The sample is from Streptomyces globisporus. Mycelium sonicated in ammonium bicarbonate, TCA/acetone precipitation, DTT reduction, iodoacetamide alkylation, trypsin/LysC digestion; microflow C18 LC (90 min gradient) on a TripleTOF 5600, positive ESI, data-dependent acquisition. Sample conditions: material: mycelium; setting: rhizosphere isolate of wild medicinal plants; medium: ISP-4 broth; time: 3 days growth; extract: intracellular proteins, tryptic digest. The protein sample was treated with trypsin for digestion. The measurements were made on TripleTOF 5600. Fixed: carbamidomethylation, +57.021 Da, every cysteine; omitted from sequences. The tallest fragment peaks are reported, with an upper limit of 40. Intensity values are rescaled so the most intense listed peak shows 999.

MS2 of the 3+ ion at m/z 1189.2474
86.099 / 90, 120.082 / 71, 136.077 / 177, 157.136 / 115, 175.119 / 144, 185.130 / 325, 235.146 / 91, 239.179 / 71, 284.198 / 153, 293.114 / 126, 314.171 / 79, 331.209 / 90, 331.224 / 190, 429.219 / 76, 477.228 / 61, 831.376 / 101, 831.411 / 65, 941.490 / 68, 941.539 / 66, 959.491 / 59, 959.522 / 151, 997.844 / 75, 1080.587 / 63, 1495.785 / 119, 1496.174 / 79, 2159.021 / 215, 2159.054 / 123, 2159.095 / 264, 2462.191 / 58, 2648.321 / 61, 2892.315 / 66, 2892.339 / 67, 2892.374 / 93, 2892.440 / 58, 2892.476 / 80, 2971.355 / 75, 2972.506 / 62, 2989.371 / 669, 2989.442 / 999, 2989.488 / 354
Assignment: LAVYEPPFSVTSDGFGPPAGFGGQIDSLLAEDRR
Conf.: 60%
Lower-ranked matches: -
Precursor neutral mass: 3564.720 Da
Peak annotations: 86.099 imm(L/I); 120.082 imm(F); 136.077 imm(Y); 157.136 a_2; 175.119 y_1; 185.130 b_2; 284.198 b_3; 314.171 LAE internal; 331.224 y_2; 429.219 y_3-NH3; 941.490 y_18-NH3++; 959.522 y_8; 2972.506 y_29-H2O